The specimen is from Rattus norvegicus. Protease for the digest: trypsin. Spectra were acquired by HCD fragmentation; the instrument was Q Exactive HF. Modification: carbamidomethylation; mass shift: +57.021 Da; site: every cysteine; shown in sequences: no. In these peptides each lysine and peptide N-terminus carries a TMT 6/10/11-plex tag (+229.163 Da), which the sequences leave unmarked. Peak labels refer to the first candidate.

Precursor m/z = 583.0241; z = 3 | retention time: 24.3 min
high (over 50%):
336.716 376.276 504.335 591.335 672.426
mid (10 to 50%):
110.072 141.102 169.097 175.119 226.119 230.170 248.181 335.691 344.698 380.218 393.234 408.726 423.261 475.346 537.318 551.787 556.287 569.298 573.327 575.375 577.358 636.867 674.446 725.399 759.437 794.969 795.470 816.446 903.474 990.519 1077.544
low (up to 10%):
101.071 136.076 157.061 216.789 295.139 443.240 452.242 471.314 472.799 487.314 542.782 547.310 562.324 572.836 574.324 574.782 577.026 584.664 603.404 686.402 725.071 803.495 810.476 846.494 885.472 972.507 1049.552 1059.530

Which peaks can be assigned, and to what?
101.071 immonium Q, 230.170 tag ion, 376.276 y1, 393.234 y5-H2O++, 423.261 b3++, 472.799 b4++, 475.346 y2, 537.318 b5++, 572.836 b6++, 577.026 precursor-H2O+++, 577.358 precursor-NH3+++, 603.404 y3, 636.867 b7++, 674.446 y4, 686.402 b8++, 803.495 y5

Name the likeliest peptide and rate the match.
KEEVEAQVK
P(correct): 99%
Probable co-eluting peptide: YPTPAGSSSPAQK [z=3] - 504.335 y2, 575.375 y3, 591.335 b3, 672.426 y4, 816.446 b6, 846.494 y6, 990.519 b8, 1077.544 b9